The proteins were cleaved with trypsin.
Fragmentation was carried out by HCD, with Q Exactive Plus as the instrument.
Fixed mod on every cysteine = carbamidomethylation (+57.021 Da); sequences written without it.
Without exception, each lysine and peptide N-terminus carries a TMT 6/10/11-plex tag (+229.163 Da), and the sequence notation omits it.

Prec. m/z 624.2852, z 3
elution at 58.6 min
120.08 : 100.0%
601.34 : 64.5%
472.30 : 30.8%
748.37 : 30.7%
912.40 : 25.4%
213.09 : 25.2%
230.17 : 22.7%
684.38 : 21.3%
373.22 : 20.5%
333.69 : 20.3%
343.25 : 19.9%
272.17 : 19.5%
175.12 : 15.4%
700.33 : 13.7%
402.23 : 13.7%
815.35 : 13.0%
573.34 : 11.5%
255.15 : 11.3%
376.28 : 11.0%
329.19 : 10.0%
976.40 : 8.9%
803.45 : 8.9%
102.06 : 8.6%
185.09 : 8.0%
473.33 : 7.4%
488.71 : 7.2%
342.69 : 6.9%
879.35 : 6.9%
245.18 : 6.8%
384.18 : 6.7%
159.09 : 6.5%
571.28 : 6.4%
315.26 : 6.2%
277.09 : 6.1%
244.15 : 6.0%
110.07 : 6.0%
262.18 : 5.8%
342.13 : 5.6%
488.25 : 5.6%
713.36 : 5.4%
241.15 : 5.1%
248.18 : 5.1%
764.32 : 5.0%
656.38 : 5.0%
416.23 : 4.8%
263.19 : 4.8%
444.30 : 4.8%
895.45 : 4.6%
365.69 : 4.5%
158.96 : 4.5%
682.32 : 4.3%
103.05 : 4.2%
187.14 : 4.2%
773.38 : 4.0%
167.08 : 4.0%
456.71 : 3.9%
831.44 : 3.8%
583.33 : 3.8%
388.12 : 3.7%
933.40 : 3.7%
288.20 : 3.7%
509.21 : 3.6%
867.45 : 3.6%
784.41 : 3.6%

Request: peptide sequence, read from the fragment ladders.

The precursor's neutral mass is 1869.834 Da, given m/z 624.2852 and charge 3+.

y series read C-terminus first; origin at water plus a proton (19.018):
y1 175.12: +156.10 = R
y2 272.17: +97.05 = P
y3 373.22: +101.05 = T
y4 488.25: +115.03 = D
y6 764.32: +276.07 = a gap that fits E + M(+15.99) (order open)
y7 879.35: +115.03 = D
y8 976.40: +97.05 = P
Subtract the last y ion from the whole peptide (MH+): 894.44 = a gap, not read here

The b ions, taken from the N-terminus, build up from a proton (1.007):
b1 343.25: +342.24 = L/I with the terminal +229.16
b2 472.30: +129.05 = E
b3 601.34: +129.04 = E
b4 748.37: +147.03 = M(+15.99)
b5 895.45: +147.08 = F

Putting the steps together: LEEM[Oxidation]FPD<gap 276.07>DTPR. This is not a full sequence. Each L may be isoleucine.

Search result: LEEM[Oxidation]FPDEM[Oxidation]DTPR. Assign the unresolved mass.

276.07: EM[Oxidation], 276.078 by calculation
The peptide's calculated mass is 1869.833 Da.

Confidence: 99%
Ion assignments: y_1+ at 175.12, y_2+ at 272.17, y_3+ at 373.22, y_4+ at 488.25, y_6+ at 764.32, y_7+ at 879.35, y_8+ at 976.40, y_8++ at 488.71, b_1+ at 343.25, b_2+ at 472.30, b_3+ at 601.34, b_4+ at 748.37, b_5+ at 895.45, y_2-NH3+ at 255.15, y_5-CH4SO+ at 571.28, y_6-CH4SO+ at 700.33, y_7-CH4SO+ at 815.35, y_8-CH4SO+ at 912.40, y_8-CH4SO++ at 456.71, b_3-H2O+ at 583.33, b_4-CH4SO+ at 684.38, b_5-CH4SO+ at 831.44, a_1+ at 315.26, a_2+ at 444.30, a_3+ at 573.34, a_5+ at 867.45, internal PD-CO at 185.09, internal PD at 213.09, internal EM[Oxidation] at 277.09, internal PDE at 342.13, imm E at 102.06, imm F at 120.08, tag ion at 230.17